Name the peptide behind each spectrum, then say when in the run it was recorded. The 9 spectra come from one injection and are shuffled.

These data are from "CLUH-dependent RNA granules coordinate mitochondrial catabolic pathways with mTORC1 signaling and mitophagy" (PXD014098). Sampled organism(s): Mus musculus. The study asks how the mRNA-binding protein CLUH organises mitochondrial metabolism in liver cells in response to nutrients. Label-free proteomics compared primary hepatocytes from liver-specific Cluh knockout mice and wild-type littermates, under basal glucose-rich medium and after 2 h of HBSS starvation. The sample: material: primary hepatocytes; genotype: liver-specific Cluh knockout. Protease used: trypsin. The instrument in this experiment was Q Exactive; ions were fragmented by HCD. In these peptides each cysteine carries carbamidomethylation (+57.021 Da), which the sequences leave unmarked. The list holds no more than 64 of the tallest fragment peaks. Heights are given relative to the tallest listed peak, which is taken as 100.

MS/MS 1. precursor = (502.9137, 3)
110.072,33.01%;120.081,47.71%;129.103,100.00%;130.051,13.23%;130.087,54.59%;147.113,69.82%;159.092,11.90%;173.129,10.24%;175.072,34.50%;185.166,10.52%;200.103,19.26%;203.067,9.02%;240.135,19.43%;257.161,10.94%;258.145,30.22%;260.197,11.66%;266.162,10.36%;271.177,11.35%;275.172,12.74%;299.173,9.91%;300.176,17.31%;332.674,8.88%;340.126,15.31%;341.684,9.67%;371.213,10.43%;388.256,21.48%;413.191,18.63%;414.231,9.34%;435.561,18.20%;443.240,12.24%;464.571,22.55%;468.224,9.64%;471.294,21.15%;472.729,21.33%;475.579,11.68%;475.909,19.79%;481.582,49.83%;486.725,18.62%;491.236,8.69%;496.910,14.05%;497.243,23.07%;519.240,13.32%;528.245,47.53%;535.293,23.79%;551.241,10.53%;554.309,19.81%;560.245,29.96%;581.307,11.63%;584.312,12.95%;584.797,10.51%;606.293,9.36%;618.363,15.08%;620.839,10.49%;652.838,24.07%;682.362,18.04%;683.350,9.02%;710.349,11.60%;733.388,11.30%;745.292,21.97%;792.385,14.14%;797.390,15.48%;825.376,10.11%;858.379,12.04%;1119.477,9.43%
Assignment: DSHKLEDFM[Oxidation]IQK
How sure: 0.99
Ion assignments:
147.113  y1
275.172  y2
388.256  y3
535.293  y4
682.362  y5
341.684  y5++
797.390  y6
584.312  y9++
652.838  y10++
435.561  y10+++
464.571  y11+++
203.067  b2
340.126  b3
468.224  b4
581.307  b5
710.349  b6
825.376  b7
413.191  b7++
486.725  b8++
1119.477  b9
560.245  b9++
129.103  y1-H2O
130.087  y1-NH3
257.161  y2-H2O
258.145  y2-NH3
471.294  y4-CH4SO
618.363  y5-CH4SO
733.388  y6-CH4SO
620.839  y10-CH4SO++
551.241  b9-H2O++
175.072  a2
481.582  p-CH4SO+++
496.910  p-H2O+++
497.243  p-NH3+++
266.162  HK internal
110.072  imm(H)
120.081  imm(F)
RT (min): 68.1

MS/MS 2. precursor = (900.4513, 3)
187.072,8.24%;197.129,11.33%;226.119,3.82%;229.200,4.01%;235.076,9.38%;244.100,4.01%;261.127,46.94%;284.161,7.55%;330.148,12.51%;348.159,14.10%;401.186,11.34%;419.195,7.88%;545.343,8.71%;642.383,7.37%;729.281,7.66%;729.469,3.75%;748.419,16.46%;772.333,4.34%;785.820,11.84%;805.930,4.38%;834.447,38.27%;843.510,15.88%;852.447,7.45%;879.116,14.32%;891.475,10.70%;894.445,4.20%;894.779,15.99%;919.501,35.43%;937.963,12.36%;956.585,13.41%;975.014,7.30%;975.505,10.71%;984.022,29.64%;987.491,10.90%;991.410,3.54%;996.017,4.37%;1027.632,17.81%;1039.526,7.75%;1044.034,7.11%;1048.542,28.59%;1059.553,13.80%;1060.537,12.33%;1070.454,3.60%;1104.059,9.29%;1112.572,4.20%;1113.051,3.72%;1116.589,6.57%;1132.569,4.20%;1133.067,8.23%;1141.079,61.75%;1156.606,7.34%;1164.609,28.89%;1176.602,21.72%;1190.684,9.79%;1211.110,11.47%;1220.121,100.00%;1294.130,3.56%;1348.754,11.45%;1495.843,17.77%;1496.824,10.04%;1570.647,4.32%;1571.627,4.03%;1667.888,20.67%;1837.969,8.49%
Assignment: IM[Oxidation]SAGQEEGIGDFGTYALNALRLEK
How sure: 0.99
Ion assignments:
545.343  y4
729.469  y6
843.510  y7
956.585  y8
1027.632  y9
1190.684  y10
1348.754  y12
1495.843  y13
748.419  y13++
805.930  y14++
1667.888  y15
834.447  y15++
1837.969  y17
919.501  y17++
984.022  y18++
1048.542  y19++
1112.572  y20++
1141.079  y21++
1176.602  y22++
1220.121  y23++
261.127  b2
348.159  b3
419.195  b4
975.014  y18-H2O++
975.505  y18-NH3++
1039.526  y19-H2O++
1104.059  y20-NH3++
1132.569  y21-NH3++
1211.110  y23-H2O++
197.129  b2-CH4SO
284.161  b3-CH4SO
330.148  b3-H2O
401.186  b4-H2O
879.116  p-CH4SO+++
894.445  p-H2O+++
894.779  p-NH3+++
187.072  EG internal
235.076  M[Oxidation]S internal
1133.067  y21-NH3++ iso1
RT (min): 193.0

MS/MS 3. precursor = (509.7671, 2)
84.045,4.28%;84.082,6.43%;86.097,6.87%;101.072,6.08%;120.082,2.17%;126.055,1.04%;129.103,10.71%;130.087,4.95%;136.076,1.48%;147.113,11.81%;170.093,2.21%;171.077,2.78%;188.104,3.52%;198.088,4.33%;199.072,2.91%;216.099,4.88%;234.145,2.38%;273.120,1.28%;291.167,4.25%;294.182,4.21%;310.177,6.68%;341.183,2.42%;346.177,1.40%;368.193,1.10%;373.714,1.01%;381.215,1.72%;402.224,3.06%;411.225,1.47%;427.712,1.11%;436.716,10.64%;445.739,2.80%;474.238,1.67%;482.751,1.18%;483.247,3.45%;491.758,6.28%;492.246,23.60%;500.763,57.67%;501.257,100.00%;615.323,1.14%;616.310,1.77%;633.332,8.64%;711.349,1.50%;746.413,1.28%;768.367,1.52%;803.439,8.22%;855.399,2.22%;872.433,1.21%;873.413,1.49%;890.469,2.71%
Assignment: QSGLGREGSK
How sure: 0.99
Ion assignments:
147.113  y1
234.145  y2
291.167  y3
633.332  y6
746.413  y7
373.714  y7++
803.439  y8
402.224  y8++
890.469  y9
445.739  y9++
216.099  b2
273.120  b3
436.716  b9++
129.103  y1-H2O
130.087  y1-NH3
615.323  y6-H2O
616.310  y6-NH3
198.088  b2-H2O
199.072  b2-NH3
368.193  b4-H2O
711.349  b7-NH3
768.367  b8-NH3
855.399  b9-NH3
427.712  b9-H2O++
101.072  a1
188.104  a2
500.763  p-H2O++
501.257  p-NH3++
84.045  imm(E-H2O)
84.082  imm(K-NH3)
86.097  imm(L/I)
RT (min): 10.3

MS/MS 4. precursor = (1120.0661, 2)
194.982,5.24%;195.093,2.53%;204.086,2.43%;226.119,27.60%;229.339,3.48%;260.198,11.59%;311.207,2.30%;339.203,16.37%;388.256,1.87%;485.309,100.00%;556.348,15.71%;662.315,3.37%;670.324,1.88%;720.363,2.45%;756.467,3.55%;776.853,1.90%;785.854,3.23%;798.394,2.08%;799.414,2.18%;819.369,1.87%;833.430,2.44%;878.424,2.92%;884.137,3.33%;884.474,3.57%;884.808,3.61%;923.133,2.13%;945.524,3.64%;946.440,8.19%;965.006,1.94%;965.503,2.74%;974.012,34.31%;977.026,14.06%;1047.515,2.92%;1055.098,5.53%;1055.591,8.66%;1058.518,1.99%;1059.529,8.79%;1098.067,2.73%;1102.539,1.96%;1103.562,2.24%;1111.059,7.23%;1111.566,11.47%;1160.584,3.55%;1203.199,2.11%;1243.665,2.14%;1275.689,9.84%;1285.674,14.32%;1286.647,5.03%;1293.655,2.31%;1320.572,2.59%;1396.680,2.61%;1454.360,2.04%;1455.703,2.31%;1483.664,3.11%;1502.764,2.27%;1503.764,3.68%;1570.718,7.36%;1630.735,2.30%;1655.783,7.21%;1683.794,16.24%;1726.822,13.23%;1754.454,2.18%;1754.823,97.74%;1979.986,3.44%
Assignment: GNDQVRFELTCYSLAPQIK
How sure: 0.99
Ion assignments:
260.198  y2
388.256  y3
485.309  y4
556.348  y5
756.467  y7
977.026  y16++
670.324  b6
946.440  b8
1059.529  b9
1160.584  b10
1483.664  b12
1570.718  b13
785.854  b13++
1683.794  b14
1754.823  b15
1275.689  y11-H2O
776.853  b13-H2O++
1655.783  a14
1726.822  a15
1111.059  p-H2O++
1111.566  p-NH3++
226.119  PQ internal
339.203  PQI internal
RT (min): 148.7

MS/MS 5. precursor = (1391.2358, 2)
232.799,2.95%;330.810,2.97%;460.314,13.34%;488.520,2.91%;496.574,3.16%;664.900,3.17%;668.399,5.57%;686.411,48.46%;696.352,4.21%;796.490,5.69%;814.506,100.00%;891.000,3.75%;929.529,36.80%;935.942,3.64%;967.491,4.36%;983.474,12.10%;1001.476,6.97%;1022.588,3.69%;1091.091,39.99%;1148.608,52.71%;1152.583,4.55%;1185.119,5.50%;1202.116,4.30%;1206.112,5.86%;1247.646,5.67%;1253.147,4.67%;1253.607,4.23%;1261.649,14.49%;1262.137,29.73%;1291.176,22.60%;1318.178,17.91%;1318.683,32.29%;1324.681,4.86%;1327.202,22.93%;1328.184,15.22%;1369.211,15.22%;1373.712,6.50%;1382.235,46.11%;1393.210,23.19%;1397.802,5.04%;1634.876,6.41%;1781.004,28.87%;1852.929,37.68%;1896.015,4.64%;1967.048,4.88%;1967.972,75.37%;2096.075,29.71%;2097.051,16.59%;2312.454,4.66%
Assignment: TVGIDDLTGEPLIQREDDKPETVIK
How sure: 0.99
Ion assignments:
460.314  y4
686.411  y6
814.506  y7
929.529  y8
1781.004  y15
891.000  y15++
1967.048  y17
1091.091  y19++
1148.608  y20++
1206.112  y21++
1291.176  y23++
1001.476  b10
1324.681  b13
1852.929  b17
1967.972  b18
2096.075  b19
1261.649  b23++
1318.178  b24++
668.399  y6-H2O
796.490  y7-H2O
696.352  b7-H2O
983.474  b10-H2O
1152.583  b21-H2O++
1382.235  p-H2O++
1318.683  b24++ iso1
RT (min): 138.8

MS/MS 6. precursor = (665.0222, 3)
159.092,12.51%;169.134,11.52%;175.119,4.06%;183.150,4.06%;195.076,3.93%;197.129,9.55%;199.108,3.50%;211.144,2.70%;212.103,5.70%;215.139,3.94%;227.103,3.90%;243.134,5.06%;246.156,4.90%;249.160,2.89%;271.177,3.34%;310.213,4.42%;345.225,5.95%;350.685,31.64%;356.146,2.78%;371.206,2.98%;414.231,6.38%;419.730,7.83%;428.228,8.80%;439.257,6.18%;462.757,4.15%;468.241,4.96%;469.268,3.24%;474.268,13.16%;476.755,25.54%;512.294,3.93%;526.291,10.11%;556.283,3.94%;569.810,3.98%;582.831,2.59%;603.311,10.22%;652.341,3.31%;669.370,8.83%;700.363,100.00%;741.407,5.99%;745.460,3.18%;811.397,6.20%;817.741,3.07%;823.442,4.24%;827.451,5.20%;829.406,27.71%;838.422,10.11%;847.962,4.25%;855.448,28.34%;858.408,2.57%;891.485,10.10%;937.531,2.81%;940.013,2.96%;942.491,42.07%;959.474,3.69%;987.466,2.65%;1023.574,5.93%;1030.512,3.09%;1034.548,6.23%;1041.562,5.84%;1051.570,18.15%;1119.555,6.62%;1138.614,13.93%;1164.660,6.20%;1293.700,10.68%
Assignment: NPSTRLWPVLEPEEVAR
How sure: 0.99
Ion assignments:
175.119  y1
246.156  y2
345.225  y3
474.268  y4
603.311  y5
700.363  y6
350.685  y6++
829.406  y7
942.491  y8
1041.562  y9
1138.614  y10
569.810  y10++
847.962  y14++
891.485  y15++
940.013  y16++
212.103  b2
556.283  b5
669.370  b6
855.448  b7
428.228  b7++
476.755  b8++
1051.570  b9
526.291  b9++
1164.660  b10
582.831  b10++
1293.700  b11
811.397  y7-H2O
195.076  b2-NH3
652.341  b6-NH3
838.422  b7-NH3
468.241  b8-NH3++
1034.548  b9-NH3
827.451  a7
1023.574  a9
169.134  PV-CO internal
197.129  PV internal
199.108  EP-CO internal
215.139  LE-CO internal
227.103  EP internal
243.134  LE internal
310.213  PVL internal
356.146  EPE internal
439.257  PVLE internal
741.407  PSTRLW internal
159.092  imm(W)
RT (min): 143.8

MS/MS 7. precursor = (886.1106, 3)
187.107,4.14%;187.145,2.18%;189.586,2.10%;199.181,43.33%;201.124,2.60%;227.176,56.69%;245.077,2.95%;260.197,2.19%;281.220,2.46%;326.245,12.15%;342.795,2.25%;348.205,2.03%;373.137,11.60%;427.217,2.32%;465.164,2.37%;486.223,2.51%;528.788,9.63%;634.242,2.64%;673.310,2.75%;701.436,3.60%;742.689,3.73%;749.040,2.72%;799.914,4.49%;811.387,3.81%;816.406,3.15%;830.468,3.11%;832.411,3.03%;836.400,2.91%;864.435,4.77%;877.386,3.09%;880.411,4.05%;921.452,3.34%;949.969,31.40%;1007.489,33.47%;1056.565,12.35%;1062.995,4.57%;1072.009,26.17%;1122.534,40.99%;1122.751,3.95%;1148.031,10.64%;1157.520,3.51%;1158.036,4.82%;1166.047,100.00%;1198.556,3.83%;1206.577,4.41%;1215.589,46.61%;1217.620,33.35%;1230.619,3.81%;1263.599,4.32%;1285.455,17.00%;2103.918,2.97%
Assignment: LLVSTEDGNENSRANPEEVTQVVR
How sure: 0.99
Ion assignments:
701.436  y6
830.468  y7
1056.565  y9
528.788  y9++
799.914  y14++
864.435  y15++
921.452  y16++
949.969  y17++
1007.489  y18++
1072.009  y19++
1122.534  y20++
1166.047  y21++
1215.589  y22++
227.176  b2
326.245  b3
1062.995  y19-H2O++
1157.520  y21-NH3++
1206.577  y22-H2O++
1263.599  y23-NH3++
199.181  a2
187.107  VS internal
201.124  VT internal
245.077  ED internal
RT (min): 109.7

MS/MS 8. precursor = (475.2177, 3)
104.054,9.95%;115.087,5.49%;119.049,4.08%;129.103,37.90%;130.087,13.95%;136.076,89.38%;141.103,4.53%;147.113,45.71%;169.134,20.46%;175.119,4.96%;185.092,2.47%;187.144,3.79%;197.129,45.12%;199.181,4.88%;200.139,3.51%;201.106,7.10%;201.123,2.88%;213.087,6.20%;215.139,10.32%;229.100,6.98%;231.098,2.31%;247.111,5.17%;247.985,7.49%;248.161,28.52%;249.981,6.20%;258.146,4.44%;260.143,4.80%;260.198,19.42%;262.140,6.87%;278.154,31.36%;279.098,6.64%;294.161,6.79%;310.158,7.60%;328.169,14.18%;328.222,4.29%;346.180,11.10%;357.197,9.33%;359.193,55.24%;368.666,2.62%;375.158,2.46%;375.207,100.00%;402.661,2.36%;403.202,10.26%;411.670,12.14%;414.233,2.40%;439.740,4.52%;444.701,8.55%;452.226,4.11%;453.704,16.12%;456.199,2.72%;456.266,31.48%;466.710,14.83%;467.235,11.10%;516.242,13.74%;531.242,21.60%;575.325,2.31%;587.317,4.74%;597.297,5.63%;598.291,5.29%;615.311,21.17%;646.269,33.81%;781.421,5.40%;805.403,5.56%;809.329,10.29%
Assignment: NSKGEVYDGDPDK
How sure: 0.99
Ion assignments:
147.113  y1
262.140  y2
359.193  y3
531.242  y5
646.269  y6
809.329  y7
516.242  b5
615.311  b6
129.103  y1-H2O
130.087  y1-NH3
229.100  y4-NH3++
597.297  b6-H2O
466.710  b9-H2O++
587.317  a6
414.233  KGEV internal
136.076  imm(Y)
RT (min): 21.7

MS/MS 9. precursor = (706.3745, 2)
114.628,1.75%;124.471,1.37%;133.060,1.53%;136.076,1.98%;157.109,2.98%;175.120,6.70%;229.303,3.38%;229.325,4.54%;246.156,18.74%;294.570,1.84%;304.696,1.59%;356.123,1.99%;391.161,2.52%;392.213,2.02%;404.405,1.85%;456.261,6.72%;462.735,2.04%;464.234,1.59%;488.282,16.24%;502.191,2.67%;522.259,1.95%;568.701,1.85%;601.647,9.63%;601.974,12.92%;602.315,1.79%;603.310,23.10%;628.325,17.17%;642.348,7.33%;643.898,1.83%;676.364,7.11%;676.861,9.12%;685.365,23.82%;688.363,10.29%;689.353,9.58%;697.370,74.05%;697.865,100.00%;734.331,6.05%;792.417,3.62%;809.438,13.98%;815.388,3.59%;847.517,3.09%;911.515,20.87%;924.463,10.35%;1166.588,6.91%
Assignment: RAVRNPDDLEAR
How sure: 0.99
Ion assignments:
175.120  y1
246.156  y2
488.282  y4
603.310  y5
815.388  y7
628.325  y11++
809.438  b7
924.463  b8
462.735  b8++
1166.588  b10
157.109  y1-H2O
792.417  b7-NH3
697.370  p-H2O++
697.865  p-NH3++
RT (min): 28.7